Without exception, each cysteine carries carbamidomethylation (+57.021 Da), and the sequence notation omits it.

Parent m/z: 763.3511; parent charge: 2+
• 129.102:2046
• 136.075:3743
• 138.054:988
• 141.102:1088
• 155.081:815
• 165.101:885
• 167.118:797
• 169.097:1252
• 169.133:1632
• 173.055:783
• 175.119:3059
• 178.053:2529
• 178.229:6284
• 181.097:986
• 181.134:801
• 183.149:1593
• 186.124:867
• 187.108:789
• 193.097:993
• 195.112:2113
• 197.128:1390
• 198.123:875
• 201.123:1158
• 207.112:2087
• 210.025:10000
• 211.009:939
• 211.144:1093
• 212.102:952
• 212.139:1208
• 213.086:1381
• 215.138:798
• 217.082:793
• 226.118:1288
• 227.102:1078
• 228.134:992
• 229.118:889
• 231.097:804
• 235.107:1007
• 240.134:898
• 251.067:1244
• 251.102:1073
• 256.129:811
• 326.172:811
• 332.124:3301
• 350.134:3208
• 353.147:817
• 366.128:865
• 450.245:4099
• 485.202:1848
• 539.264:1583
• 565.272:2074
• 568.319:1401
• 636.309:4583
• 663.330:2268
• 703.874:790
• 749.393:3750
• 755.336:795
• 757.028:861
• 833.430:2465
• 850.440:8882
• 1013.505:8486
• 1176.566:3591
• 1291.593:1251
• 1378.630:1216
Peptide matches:
- FSDYYTLADFQR: 99%
Modifications: none
Mass error: -0.6 ppm
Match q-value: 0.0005
Order not fixed by the main ion series: F10-Q11
Fragment ions:
Y immonium 136.075
y1 175.119
internal TL-H2O 197.128
a2 207.112
internal TL 215.138
b2 235.107
b3-H2O 332.124
b3 350.134
internal SDY 366.128
y3 450.245
y4 565.272
y5 636.309
y6 749.393
y7 850.440
y8 1013.505
y9 1176.566
y10 1291.593
y11 1378.630

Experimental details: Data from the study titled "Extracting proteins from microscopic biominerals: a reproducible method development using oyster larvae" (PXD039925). Species sampled: Magallana hongkongensis. The sample: material: larval shell; time: larva. The peptides come from proteins digested with trypsin. Run on Orbitrap Fusion Lumos, fragmented with HCD.